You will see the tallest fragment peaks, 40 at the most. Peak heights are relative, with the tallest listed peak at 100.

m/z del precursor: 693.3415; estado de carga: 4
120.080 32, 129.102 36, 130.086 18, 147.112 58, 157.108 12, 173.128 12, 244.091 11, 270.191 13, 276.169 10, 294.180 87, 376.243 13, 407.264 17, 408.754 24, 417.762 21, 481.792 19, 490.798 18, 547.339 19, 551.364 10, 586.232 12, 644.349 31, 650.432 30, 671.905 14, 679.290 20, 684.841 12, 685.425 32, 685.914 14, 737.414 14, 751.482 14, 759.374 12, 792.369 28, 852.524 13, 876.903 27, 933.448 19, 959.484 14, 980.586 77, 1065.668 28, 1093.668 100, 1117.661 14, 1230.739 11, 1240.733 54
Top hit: GHYNNVSSVIFHPNADLILSNSEDK
Chance of being right: 90%
Chemical formula: C121H184N34O41
Theoretical neutral mass: 2769.3358 Da
Mass error: +0.4 ppm
Matched intensity: 24%
Protein match: Coatomer subunit alpha (copa-1, Q9N4H7)
Location: 249-273
Species: Caenorhabditis elegans
Peak annotations: y1 +K at 147.112 | y6 at 679.290 | y7 +L at 792.369 | b5 at 586.232 | b16^2 at 876.903 | b17^2 +L at 933.448 | y1-18 at 129.102 | y1-17 at 130.086 | immonium F at 120.080

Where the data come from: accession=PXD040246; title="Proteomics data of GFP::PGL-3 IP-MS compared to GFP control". The specimen is from Caenorhabditis elegans. The peptides result from digestion with trypsin. Acquisition details: instrument Orbitrap Exploris 480, fragmentation HCD.